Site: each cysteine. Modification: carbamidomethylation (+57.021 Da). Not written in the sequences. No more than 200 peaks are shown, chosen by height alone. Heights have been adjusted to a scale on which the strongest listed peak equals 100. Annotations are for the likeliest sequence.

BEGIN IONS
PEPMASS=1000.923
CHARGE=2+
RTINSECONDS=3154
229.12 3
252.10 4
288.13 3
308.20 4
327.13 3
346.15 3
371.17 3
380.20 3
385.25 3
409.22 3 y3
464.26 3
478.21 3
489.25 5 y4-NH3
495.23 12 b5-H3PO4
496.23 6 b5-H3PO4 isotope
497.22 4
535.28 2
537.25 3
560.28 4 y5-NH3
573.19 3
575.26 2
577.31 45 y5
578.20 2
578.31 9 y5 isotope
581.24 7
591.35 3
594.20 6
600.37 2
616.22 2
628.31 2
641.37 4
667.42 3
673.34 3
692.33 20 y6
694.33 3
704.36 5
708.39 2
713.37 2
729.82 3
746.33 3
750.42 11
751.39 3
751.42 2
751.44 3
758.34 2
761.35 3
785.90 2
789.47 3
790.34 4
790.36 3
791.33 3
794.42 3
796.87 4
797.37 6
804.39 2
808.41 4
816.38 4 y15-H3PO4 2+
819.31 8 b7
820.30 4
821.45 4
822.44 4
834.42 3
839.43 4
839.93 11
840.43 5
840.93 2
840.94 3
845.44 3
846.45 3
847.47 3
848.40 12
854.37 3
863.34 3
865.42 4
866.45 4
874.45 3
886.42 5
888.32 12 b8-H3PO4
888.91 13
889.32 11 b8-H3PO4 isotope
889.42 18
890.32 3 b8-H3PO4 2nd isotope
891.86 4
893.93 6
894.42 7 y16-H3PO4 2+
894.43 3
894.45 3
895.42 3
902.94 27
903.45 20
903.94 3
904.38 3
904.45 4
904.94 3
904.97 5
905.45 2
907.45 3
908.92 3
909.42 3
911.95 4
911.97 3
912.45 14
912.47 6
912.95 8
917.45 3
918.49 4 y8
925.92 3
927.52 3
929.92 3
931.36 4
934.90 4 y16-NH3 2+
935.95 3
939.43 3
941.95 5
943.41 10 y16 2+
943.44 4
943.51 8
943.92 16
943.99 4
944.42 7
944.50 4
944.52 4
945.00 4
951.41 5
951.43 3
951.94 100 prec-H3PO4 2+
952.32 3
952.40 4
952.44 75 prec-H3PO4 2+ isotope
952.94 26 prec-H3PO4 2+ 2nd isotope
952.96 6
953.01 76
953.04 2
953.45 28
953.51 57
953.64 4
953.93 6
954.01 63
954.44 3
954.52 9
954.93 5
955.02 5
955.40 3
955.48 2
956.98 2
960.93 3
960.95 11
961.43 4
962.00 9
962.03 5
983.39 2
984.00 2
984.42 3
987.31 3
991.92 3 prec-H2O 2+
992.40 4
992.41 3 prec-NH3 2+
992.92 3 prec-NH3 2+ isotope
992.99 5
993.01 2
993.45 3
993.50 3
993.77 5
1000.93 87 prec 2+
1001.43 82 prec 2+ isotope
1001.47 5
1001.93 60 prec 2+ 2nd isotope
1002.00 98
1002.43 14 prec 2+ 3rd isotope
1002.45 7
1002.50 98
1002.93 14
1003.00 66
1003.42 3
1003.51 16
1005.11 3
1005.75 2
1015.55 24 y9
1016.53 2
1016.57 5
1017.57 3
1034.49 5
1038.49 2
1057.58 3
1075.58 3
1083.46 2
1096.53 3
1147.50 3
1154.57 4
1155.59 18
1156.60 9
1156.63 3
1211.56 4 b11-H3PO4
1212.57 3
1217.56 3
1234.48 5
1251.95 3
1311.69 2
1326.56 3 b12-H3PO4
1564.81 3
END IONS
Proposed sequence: DRPGS(ph)PES(ph)PLLDAPFSR (99%)
Modified residues: phosphorylation on S5 and phosphorylation on S8; Elemental formula: C80H127N23O33P2; Theoretical neutral mass: 1999.8442 Da; Bond coverage: 7 of 16; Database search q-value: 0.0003; Taxon: Homo sapiens; Observed mass: 1999.831 Da

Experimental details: The biological source of the sample is Homo sapiens. Protein digestion was performed with trypsin. Which instrument? autoflex.